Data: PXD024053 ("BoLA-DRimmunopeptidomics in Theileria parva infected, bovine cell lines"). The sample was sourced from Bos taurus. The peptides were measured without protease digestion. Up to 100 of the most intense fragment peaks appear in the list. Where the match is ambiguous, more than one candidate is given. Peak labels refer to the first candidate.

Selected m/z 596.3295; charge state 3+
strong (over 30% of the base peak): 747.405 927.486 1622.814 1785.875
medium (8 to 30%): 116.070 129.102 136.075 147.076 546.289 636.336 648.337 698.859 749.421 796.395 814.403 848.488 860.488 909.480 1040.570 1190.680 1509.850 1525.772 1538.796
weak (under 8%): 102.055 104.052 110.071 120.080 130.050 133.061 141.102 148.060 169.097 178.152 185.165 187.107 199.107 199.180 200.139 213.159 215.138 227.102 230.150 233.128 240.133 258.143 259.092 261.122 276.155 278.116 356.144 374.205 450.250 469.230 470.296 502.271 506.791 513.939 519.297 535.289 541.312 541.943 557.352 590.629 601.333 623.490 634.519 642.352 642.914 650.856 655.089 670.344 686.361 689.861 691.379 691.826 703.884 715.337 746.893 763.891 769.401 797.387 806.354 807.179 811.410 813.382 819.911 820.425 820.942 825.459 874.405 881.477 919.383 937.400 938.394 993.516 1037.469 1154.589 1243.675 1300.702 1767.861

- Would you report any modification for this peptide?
  Negative.

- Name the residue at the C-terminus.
  It is glutamine (Q).

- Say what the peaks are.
  m/z 147.076: y1
m/z 278.116: y2
m/z 519.297: y4
m/z 648.337: y5
m/z 747.405: y6
m/z 374.205: y6++
m/z 860.488: y7
m/z 200.139: b2
m/z 541.312: b6
m/z 670.344: b7
m/z 814.403: b9
m/z 927.486: b10
m/z 1040.570: b11
m/z 1509.850: b15
m/z 130.050: y1-NH3
m/z 502.271: y4-NH3
m/z 796.395: b9-H2O
m/z 909.480: b10-H2O
m/z 642.352: a7
m/z 240.133: int(GSL-H2O)
m/z 258.143: int(GSL)
m/z 470.296: int(IVEK)
m/z 102.055: E immonium
m/z 104.052: M immonium

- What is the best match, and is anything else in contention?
  AKNAGVEGSLIVEKIMQ [99%]
Likely interfering peptide: YPEEISSMVLTKMKE (3+), giving y1 148.060, b2 261.122, y2 276.155, y4 535.289, y5 636.336, y6 749.421, b7 806.354, y7 848.488, b8 937.400